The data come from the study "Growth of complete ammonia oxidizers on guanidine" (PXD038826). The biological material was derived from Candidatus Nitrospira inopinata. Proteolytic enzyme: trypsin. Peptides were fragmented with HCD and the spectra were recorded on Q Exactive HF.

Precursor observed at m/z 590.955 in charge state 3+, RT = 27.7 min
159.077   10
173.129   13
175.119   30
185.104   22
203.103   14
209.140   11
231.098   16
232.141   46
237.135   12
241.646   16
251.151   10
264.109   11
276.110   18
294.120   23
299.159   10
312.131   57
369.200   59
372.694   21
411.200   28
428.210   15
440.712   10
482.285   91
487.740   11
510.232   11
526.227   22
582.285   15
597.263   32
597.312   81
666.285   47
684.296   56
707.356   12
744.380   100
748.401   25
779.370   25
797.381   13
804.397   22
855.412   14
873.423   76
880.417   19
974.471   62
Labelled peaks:
175.119 → y1
232.141 → y2
369.200 → y3
185.104 → y3++
482.285 → y4
241.646 → y4++
597.312 → y5
299.159 → y5++
744.380 → y6
372.694 → y6++
873.423 → y7
974.471 → y8
487.740 → y8++
312.131 → b3
411.200 → b4
526.227 → b5
597.263 → b6
684.296 → b7
797.381 → b8
855.412 → y7-H2O
428.210 → y7-H2O++
294.120 → b3-H2O
666.285 → b7-H2O
779.370 → b8-H2O
880.417 → b9-H2O
440.712 → b9-H2O++
159.077 → int. AS
203.103 → int. TE-CO
209.140 → int. HV-CO
231.098 → int. TE
237.135 → int. HV
251.151 → int. LH
First choice: SSHVDASLTEFDLHGR (almost certain)
PTMs: none | Molecular formula: C75H115N23O27 | Calculated monoisotopic mass: 1769.8333 Da | Share of listed intensity explained: 89% | Protein match: Uncharacterized protein (NITINOP_1648, A0A0S4KS99) | Taxon: Candidatus Nitrospira